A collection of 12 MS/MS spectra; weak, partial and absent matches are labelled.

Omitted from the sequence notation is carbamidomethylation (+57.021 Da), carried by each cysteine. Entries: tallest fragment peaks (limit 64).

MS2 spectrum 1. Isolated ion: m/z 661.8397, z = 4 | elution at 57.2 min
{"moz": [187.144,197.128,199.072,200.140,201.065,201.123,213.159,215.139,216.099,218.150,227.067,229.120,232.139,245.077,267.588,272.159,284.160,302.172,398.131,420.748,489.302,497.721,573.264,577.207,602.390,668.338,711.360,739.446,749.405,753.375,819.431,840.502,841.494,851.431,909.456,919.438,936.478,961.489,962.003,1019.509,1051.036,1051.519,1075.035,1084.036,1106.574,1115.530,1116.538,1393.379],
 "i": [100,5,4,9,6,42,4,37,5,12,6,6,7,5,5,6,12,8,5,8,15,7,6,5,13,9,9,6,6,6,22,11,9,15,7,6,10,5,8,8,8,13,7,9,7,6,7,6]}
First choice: TVTLEDN[Deamidated]GIGMSREDAITHLGTIAK with an M+1 precursor
Conf.: very likely
Close rivals: -
PTMs: deamidation on N7
Peaks accounted for: y2-H2O at 200.14; b2 at 201.12; y2 at 218.15; LGT internal at 272.16; b3-H2O at 284.16; b3 at 302.17; y8^2 at 420.75; y5 at 489.30; y6 at 602.39; y7 at 739.45; y8 at 840.50

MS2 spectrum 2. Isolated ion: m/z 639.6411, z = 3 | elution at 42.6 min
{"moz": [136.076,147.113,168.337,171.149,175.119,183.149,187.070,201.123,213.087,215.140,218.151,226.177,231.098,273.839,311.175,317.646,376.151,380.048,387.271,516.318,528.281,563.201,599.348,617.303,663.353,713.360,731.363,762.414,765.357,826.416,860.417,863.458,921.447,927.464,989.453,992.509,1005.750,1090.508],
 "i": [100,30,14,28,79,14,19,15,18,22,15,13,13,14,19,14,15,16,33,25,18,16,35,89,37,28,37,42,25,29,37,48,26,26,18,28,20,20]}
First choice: VRDASTTEETYM[Oxidation]EVIR with an M+1 precursor
Conf.: near certain
Close rivals: -
PTMs: oxidation on M12
Peaks accounted for: Imm-Y at 136.08; y1 at 175.12; DA internal at 187.07; TE-H2O internal at 213.09; TE internal at 231.10; y3 at 387.27; y4 at 516.32; y5 at 663.35; b7-H2O at 713.36; b7 at 731.36; y6-CH4SO at 762.41; y6 at 826.42; b8 at 860.42; y7 at 927.46; b9 at 989.45; y8-CH4SO at 992.51; b10 at 1090.51

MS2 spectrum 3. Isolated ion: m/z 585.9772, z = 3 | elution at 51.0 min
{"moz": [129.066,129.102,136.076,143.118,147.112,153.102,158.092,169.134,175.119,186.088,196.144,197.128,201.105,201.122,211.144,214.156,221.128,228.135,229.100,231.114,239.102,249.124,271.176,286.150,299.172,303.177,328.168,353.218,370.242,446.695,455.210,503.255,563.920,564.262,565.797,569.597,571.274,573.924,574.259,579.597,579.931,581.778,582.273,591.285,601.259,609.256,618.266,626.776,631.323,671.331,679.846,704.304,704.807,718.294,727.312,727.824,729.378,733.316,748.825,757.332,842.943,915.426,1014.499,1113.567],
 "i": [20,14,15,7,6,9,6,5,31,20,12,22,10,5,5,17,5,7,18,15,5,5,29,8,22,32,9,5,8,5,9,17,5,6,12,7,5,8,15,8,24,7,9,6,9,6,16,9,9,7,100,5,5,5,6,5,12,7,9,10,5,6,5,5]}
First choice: AGGLVPMVVEQSARGER
Conf.: near certain
Close rivals: -
PTMs: none
Peaks accounted for: b2 at 129.07; a3 at 158.09; y1 at 175.12; b3 at 186.09; GGL internal at 228.14; a4 at 271.18; y2-H2O at 286.15; b4 at 299.17; VPM internal at 328.17; y10^2 at 565.80; y11^2 at 631.32; y12-NH3^2 at 671.33; y12^2 at 679.85; y13^2 at 729.38; y16^2 at 842.94; y8-NH3 at 915.43; y9-NH3 at 1014.50; y10-NH3 at 1113.57

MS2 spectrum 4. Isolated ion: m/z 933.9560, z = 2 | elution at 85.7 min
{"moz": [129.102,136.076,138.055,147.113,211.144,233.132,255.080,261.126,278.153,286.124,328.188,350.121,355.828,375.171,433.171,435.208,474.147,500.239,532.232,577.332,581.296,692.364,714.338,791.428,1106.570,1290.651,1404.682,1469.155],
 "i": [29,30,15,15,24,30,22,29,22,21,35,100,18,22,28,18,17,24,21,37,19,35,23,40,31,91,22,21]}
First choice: MAM[Oxidation]LNPSDSIVDW[Dioxidation]VLK
Conf.: toss-up
Close rivals: M[Oxidation]AMLNPSDSIVDW[Dioxidation]VLK - long shot
Peaks accounted for (top candidate): y1-H2O at 129.10; y1 at 147.11; M[Oxidation]L-CO internal at 233.13; M[Oxidation]L internal at 261.13; b3-CH4SO at 286.12; IVD internal at 328.19; b3 at 350.12; M[Oxidation]LN internal at 375.17; VDW[Dioxidation] internal at 433.17; y4 at 577.33; y5 at 692.36; y6 at 791.43; y9 at 1106.57; y11 at 1290.65; y12 at 1404.68

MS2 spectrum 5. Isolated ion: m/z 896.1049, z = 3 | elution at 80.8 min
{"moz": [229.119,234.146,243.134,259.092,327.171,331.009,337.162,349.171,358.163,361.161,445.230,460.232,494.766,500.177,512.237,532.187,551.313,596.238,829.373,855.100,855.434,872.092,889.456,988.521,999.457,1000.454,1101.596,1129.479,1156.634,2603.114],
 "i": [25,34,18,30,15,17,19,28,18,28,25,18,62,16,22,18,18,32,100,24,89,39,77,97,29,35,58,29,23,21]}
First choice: AQHPLAAAEVIVEEVEGNPGYYN[Deamidated]SK
Conf.: very likely
Close rivals: -
PTMs: deamidation on N23
Peaks accounted for: EV internal at 229.12; y2 at 234.15; EE internal at 259.09; b3 at 337.16; y3 at 349.17; VEE internal at 358.16; b9^2 at 445.23; b10^2 at 494.77; y4 at 512.24; b11^2 at 551.31; PGYYN[Deamidated] internal at 596.24; y7 at 829.37; b9 at 889.46; b10 at 988.52; y18^2 at 999.46; y9 at 1000.45; b11 at 1101.60; y10 at 1129.48

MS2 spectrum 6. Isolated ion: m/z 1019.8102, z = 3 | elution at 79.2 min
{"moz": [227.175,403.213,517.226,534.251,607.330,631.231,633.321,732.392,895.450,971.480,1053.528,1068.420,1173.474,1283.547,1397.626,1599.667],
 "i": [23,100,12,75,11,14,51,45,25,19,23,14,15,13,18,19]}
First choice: LILSDSNSSALVQESDNDDSAYVVMPMR with an M+1 precursor
Conf.: likely
Close rivals: LILSDSN[Deamidated]SSALVQESDNDDSAYVVMPMR - long shot
Peaks accounted for (top candidate): b2 at 227.18; y3 at 403.21; y4-NH3 at 517.23; y4 at 534.25; y5 at 633.32; y6 at 732.39; y7 at 895.45; b10-NH3 at 971.48; y9 at 1053.53; y12 at 1397.63; y14 at 1599.67

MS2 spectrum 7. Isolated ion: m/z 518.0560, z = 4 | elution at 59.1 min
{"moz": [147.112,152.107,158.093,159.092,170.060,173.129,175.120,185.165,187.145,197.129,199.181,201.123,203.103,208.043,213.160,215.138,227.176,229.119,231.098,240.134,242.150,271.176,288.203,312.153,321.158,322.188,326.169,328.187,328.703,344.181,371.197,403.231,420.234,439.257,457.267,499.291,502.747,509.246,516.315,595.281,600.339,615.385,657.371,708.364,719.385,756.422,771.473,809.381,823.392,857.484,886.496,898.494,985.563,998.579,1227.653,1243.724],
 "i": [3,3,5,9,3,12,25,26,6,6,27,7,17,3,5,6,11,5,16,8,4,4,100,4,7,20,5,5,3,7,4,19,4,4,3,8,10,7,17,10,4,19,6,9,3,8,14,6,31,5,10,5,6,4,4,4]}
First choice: ILTELQKEKVDGVVIDLR with an M+1 precursor
Conf.: near certain
Close rivals: -
PTMs: none
Peaks accounted for: y1-NH3 at 158.09; y1 at 175.12; VI-CO internal at 185.17; LT-CO internal at 187.15; LT-H2O internal at 197.13; a2 at 199.18; ID-CO internal at 201.12; TE-CO internal at 203.10; VI internal at 213.16; LT internal at 215.14; b2 at 227.18; ID internal at 229.12; TE internal at 231.10; LQ internal at 242.15; y2-NH3 at 271.18; y2 at 288.20; LTE-H2O internal at 326.17; VID internal at 328.19; LTE internal at 344.18; y3 at 403.23; b4-H2O at 439.26; b4 at 457.27; y4-NH3 at 499.29; y4 at 516.32; y5 at 615.39; y7 at 771.47; y8 at 886.50; y9 at 985.56

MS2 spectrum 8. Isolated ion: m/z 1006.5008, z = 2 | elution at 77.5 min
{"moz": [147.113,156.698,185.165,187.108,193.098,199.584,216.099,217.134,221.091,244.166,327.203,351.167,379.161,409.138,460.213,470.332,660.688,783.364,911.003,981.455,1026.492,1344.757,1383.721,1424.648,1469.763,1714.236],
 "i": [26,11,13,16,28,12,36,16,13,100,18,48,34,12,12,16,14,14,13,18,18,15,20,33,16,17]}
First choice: SAGYVSPFGEM[Oxidation]VANDILPK with an M+1 precursor
Conf.: likely
Close rivals: -
Peaks accounted for: y1 at 147.11; b3 at 216.10; y2 at 244.17; a4 at 351.17; b4 at 379.16; b5-H2O at 460.21; y4 at 470.33; y14-CH4SO at 1469.76

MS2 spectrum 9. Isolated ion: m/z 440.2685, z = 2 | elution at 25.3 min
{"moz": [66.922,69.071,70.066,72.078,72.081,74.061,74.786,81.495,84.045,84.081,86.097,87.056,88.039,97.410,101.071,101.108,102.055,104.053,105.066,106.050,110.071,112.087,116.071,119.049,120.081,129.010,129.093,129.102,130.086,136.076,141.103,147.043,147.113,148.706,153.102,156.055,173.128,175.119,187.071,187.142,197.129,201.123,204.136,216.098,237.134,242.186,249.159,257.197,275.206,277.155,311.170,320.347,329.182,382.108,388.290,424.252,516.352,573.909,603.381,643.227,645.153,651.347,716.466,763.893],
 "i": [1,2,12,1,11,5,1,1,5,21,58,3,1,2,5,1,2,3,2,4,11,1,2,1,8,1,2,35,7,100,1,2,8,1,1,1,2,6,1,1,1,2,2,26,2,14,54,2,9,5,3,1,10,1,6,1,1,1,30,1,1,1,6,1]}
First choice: YISQLKK
Conf.: near certain
Close rivals: -
PTMs: none
Peaks accounted for: Imm-Q-NH3 at 84.05; Imm-K-NH3 at 84.08; Imm-L/I at 86.10; Imm-Q at 101.07; Imm-K at 101.11; y1-H2O at 129.10; y1-NH3 at 130.09; Imm-Y at 136.08; y1 at 147.11; IS-CO internal at 173.13; IS internal at 201.12; SQ internal at 216.10; LK internal at 242.19; a2 at 249.16; y2-H2O at 257.20; y2 at 275.21; b2 at 277.16; ISQ-H2O internal at 311.17; ISQ internal at 329.18; y3 at 388.29; y4 at 516.35; y5 at 603.38; y6 at 716.47

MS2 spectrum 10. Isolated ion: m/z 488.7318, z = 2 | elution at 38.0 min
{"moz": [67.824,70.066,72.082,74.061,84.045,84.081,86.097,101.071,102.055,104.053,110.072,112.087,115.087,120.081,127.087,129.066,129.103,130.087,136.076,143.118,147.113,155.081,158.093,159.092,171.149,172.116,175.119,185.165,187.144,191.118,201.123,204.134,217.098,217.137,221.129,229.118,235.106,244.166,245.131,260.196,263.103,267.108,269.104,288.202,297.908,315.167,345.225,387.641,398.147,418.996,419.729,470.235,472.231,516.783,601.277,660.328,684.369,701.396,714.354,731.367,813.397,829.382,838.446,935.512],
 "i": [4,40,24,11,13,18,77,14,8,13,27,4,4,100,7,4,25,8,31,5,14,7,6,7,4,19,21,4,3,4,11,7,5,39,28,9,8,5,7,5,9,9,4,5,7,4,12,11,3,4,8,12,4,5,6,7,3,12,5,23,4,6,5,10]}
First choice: FDLMHEGK
Conf.: very likely
Close rivals: -
PTMs: none
Peaks accounted for: Imm-E-H2O at 84.05; Imm-K-NH3 at 84.08; Imm-L/I at 86.10; Imm-E at 102.06; Imm-M at 104.05; Imm-H at 110.07; Imm-F at 120.08; y1-H2O at 129.10; y1-NH3 at 130.09; y1 at 147.11; y2 at 204.13; a2 at 235.11; b2 at 263.10; y3-H2O at 315.17; MHE internal at 398.15; y4 at 470.24; y5 at 601.28; y6 at 714.35; y7 at 829.38

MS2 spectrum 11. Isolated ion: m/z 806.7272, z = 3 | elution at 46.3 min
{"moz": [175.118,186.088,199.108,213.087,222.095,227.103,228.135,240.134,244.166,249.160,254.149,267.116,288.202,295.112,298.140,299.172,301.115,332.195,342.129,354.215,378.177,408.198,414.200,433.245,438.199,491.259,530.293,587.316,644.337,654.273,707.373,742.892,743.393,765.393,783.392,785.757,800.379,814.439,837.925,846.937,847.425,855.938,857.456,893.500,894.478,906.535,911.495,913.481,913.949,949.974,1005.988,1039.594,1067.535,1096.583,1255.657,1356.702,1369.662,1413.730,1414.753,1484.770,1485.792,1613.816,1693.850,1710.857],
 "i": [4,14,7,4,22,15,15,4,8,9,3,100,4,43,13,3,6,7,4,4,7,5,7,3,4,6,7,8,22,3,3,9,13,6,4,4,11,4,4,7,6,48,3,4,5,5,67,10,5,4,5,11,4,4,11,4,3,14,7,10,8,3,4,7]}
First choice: no peptide assigned

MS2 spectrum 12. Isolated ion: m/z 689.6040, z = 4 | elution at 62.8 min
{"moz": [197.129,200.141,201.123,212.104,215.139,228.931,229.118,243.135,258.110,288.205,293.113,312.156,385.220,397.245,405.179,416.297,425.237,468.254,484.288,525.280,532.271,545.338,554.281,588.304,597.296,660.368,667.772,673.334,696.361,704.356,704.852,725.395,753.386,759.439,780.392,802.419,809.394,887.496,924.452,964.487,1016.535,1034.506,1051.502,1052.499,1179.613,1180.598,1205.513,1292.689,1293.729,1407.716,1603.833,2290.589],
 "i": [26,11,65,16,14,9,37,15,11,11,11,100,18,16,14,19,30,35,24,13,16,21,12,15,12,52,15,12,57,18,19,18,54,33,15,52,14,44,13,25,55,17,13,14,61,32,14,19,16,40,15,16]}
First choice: VEVRPN[Deamidated]GPNSTPVDLYEQVDELRK
Conf.: near certain
Close rivals: -
PTMs: deamidation on N6
Peaks accounted for: PV internal at 197.13; y3-NH3^2 at 200.14; a2 at 201.12; PN internal at 212.10; EL-CO internal at 215.14; b2 at 229.12; EL internal at 243.14; EQ internal at 258.11; YE internal at 293.11; PVD internal at 312.16; EVR internal at 385.22; y3 at 416.30; PVDL internal at 425.24; VRPN[Deamidated] internal at 468.25; b4 at 484.29; y4 at 545.34; PVDLY internal at 588.30; y5 at 660.37; b6 at 696.36; y11^2 at 704.36; y11^2 iso1 at 704.85; a7 at 725.40; b7 at 753.39; y6 at 759.44; b15-NH3^2 at 780.39; y13^2 at 802.42; y7 at 887.50; b9 at 964.49; y8 at 1016.54; b10-NH3 at 1034.51; b10 at 1051.50; b10 iso1 at 1052.50; y9 at 1179.61; y10 at 1292.69; y11 at 1407.72; y13 at 1603.83

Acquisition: enzyme=trypsin. Fragmentation was carried out by HCD, with Q Exactive as the instrument.